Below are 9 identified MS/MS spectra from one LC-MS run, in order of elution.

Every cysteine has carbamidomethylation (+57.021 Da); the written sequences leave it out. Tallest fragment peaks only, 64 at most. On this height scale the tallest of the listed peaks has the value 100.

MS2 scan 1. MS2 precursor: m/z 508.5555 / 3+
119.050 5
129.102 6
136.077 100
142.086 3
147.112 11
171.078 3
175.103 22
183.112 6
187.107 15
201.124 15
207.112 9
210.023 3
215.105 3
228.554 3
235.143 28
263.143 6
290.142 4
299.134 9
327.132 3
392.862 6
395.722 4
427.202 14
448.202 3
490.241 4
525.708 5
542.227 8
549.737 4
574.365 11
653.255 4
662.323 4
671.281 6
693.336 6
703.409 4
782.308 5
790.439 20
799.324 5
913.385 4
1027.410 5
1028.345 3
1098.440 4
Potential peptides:
  VYYANNQEDHDR 99%
Mods: none | Elemental formula: C64H90N20O24
Ion assignments: 136.077 = Imm-Y, 235.143 = a2, 263.143 = b2, 290.142 = y2, 327.132 = y5-H2O(2+), 427.202 = y3, 542.227 = y4, 549.737 = y9(2+), 653.255 = y5-H2O, 671.281 = y5, 782.308 = y6-NH3, 799.324 = y6, 913.385 = y7, 1027.410 = y8, 1098.440 = y9

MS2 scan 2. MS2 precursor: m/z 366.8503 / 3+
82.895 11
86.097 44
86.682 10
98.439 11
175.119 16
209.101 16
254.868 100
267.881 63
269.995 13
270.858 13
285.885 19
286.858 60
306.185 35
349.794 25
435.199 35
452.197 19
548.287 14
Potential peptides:
  AHENVIEMR 99%
Mods: none | Elemental formula: C45H75N15O15S
Ion assignments: 86.097 = Imm-L/I, 175.119 = y1, 209.101 = b2, 435.199 = y3, 452.197 = b4, 548.287 = y4

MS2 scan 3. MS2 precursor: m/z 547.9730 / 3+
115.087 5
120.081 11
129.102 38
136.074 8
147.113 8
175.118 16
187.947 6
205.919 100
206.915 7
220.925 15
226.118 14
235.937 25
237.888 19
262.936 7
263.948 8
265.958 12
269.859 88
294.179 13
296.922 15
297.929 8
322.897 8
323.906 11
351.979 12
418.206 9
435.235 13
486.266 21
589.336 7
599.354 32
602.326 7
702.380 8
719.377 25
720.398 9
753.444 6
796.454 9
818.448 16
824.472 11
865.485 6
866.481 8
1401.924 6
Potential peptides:
  LRTDLPQVGVQPYR 90%
Mods: none | Elemental formula: C73H120N22O21
Ion assignments: 136.074 = Imm-Y, 175.118 = y1, 418.206 = y3-NH3, 435.235 = y3, 486.266 = b4, 599.354 = b5, 719.377 = y6, 818.448 = y7, 824.472 = b7

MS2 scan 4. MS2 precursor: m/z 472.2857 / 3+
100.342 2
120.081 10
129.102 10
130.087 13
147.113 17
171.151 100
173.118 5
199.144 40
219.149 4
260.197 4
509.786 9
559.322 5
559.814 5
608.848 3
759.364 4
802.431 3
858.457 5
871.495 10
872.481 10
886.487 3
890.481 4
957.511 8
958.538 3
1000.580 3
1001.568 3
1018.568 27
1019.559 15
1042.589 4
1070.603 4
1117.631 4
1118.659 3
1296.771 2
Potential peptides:
  VVVVFGTRPEAIK 99%
Mods: none | Elemental formula: C66H111N17O17
Ion assignments: 120.081 = Imm-F, 129.102 = y1-H2O, 130.087 = y1-NH3, 147.113 = y1, 171.151 = a2, 199.144 = b2, 260.197 = y2, 509.786 = y9(2+), 559.322 = y10(2+), 608.848 = y11(2+), 871.495 = y8, 1018.568 = y9, 1117.631 = y10

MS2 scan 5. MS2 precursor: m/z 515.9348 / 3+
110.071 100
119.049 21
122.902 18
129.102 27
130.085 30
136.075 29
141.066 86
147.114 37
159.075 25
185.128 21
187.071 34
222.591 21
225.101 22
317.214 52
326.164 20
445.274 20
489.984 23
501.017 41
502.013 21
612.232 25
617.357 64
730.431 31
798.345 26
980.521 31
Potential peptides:
  ADELHSYLTAQGLK 90%
Mods: none | Elemental formula: C68H108N18O23
Ion assignments: 110.071 = Imm-H, 129.102 = y1-H2O, 130.085 = y1-NH3, 136.075 = Imm-Y, 147.114 = y1, 159.075 = a2, 187.071 = b2, 317.214 = y3, 445.274 = y4, 617.357 = y6, 730.431 = y7, 798.345 = b7-H2O, 980.521 = y9

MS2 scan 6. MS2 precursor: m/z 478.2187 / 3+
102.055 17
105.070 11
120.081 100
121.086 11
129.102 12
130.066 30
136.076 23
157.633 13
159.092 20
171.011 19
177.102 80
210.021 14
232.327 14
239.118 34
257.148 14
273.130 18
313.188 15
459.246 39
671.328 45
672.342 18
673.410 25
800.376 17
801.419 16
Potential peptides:
  GFNWQEPDHFR 90%
Mods: none | Elemental formula: C66H85N19O18
Ion assignments: 102.055 = Imm-E, 120.081 = Imm-F, 121.086 = Imm-F M+1, 159.092 = Imm-W, 177.102 = a2, 459.246 = y3, 671.328 = y5, 800.376 = y6

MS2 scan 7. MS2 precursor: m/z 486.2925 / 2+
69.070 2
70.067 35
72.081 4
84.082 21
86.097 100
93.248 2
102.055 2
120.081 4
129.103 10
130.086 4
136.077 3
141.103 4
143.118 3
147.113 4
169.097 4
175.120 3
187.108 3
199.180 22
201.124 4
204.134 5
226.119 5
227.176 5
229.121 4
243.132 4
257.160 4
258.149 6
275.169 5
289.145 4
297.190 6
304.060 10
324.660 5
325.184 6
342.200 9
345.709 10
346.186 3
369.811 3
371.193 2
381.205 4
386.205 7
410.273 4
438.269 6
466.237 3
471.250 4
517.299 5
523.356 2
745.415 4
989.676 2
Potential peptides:
  ILDILEQK 98%
Mods: none | Elemental formula: C44H78N10O14
Ion assignments: 84.082 = Imm-K-NH3, 86.097 = Imm-L/I, 102.055 = Imm-E, 129.103 = y1-H2O, 130.086 = y1-NH3, 147.113 = y1, 199.180 = a2, 227.176 = b2, 243.132 = int. LE, 257.160 = y2-H2O, 258.149 = y2-NH3, 275.169 = y2, 342.200 = b3, 371.193 = int. LEQ, 386.205 = y3-H2O, 517.299 = y4, 745.415 = y6

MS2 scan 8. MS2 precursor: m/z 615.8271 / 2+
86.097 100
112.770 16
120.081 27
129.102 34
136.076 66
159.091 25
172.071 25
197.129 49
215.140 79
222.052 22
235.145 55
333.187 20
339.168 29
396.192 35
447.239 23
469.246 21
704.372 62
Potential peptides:
  ELNGISGINWK 90%
Mods: none | Elemental formula: C55H87N15O17
Ion assignments: 86.097 = Imm-L/I, 129.102 = y1-H2O, 159.091 = Imm-W, 172.071 = int. NG, 215.140 = a2, 333.187 = y2, 339.168 = b3-H2O, 396.192 = b4-H2O, 447.239 = y3, 704.372 = y6

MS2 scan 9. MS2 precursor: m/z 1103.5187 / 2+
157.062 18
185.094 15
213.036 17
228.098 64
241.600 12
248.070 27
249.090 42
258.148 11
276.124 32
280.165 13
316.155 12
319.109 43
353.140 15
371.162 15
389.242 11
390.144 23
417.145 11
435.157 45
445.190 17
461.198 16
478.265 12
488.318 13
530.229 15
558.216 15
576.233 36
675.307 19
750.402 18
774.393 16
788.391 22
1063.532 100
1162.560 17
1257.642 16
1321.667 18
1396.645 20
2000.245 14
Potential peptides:
  M(ox)TGEIDFSFVPSEFDVIEK 90%
Mods: oxidation on M1 | Elemental formula: C100H148N20O34S
Ion assignments: 185.094 = b2-CH4SO, 249.090 = b2, 258.148 = y2-H2O, 389.242 = y3, 417.145 = b4-H2O, 435.157 = b4, 530.229 = b5-H2O, 576.233 = int. PSEFD, 750.402 = y6, 1063.532 = y9

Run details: Organism: Streptococcus pneumoniae TIGR4. The study checks for ribosomal protein bL27 and its N-terminal processing in purified 70S ribosomes of Streptococcus pneumoniae. Ribosomes from wild-type TIGR4 are compared with those from a TIGR4 mutant lacking the Prp protease, one run each. The sample: strain: TIGR4; material: purified 70S ribosome; genotype: wild type; extract: in-gel trypsin digest, three gel slices. Protein cleavage by trypsin. What were the spectra measured on? Q Exactive HF.